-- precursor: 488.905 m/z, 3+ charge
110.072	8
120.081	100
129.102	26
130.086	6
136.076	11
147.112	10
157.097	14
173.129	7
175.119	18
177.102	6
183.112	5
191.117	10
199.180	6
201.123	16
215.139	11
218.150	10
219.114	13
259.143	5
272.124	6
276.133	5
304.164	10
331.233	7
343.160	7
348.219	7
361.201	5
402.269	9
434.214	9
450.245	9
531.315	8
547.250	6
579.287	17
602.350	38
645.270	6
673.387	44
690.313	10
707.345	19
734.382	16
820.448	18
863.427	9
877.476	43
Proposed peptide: M[Oxidation]VNHFIQEFQR
Est. probability: 99%
Calculated mass: 1463.6980 Da
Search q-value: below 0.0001
Source protein: Heat shock 70 kDa protein cognate 4 (100120280, A0A7M7GD64)
Neutral mass: 1463.693 Da
Peak annotations:
  110.072 Imm-H
  120.081 Imm-F
  175.119 y1
  183.112 b2-CH4SO
  219.114 a2
  434.214 b4-CH4SO
  450.245 y3
  579.287 y4
  690.313 y5-NH3
  707.345 y5

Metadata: The sample material stems from Nasonia vitripennis. Cleaved with trypsin. The experiment used Q Exactive HF as its mass spectrometer.